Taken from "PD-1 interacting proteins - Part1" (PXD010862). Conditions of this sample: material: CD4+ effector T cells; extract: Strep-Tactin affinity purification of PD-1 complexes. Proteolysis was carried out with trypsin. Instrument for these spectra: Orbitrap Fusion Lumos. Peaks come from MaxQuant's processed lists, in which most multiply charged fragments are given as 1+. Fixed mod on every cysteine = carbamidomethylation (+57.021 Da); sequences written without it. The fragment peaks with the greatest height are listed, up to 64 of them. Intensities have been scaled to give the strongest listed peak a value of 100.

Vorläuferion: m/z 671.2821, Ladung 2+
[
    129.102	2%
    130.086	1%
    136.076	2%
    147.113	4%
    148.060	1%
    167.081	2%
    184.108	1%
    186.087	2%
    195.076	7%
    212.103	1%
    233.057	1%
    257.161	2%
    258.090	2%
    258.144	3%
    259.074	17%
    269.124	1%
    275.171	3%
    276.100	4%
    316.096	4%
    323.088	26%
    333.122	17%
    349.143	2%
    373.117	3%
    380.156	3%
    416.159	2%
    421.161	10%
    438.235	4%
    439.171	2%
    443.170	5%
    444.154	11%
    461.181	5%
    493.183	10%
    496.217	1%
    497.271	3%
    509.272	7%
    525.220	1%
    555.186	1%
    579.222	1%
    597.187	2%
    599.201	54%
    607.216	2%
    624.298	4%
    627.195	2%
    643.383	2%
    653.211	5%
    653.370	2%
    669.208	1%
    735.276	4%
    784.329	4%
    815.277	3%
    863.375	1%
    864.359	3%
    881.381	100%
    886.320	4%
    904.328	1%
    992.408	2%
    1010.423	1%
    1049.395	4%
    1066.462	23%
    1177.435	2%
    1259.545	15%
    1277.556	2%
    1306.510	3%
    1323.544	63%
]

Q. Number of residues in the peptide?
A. It has 11 residues.

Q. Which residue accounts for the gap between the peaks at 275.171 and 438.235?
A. The interval measures 163.064 and matches tyrosine (Y), residue mass 163.063.

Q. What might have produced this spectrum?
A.
* QM[Oxidation]GQPCDAYQK (99%)

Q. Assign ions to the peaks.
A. 881.38 is y7, 1066.46 is y9, 333.12 is b3, 259.07 is b2-NH3, 444.15 is b4-NH3, 509.27 is y4, 443.17 is b4-H2O, 461.18 is b4, 886.32 is b8-H2O, 624.30 is y5, 438.24 is y3, 316.10 is b3-NH3, 276.10 is b2, 735.28 is PCDAYQ internal, 784.33 is y6, 147.11 is y1, 275.17 is y2, 815.28 is b7-H2O, 373.12 is PCD internal, 258.14 is y2-NH3, 864.36 is y7-NH3, 607.22 is PCDAY internal, 136.08 is imm. Y, 129.10 is y1-H2O, 1177.44 is b10-H2O, 258.09 is b2-H2O, 992.41 is y8-NH3, 186.09 is GQ internal, 257.16 is y2-H2O, 863.38 is y7-H2O, 130.09 is y1-NH3, 269.12 is b3-CH4SO, 904.33 is b8, 525.22 is y9-NH3++, 496.22 is y8-H2O++, 212.10 is b2-CH4SO

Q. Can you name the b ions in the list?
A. b2, b3, b4 and b8.

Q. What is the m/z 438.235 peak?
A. m/z 438.235: y3, the last 3 residues (YQK), charge 1+.

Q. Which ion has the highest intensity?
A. The peak at m/z 881.381 belongs to y7, i.e. the last 7 residues (PCDAYQK), charge 1+.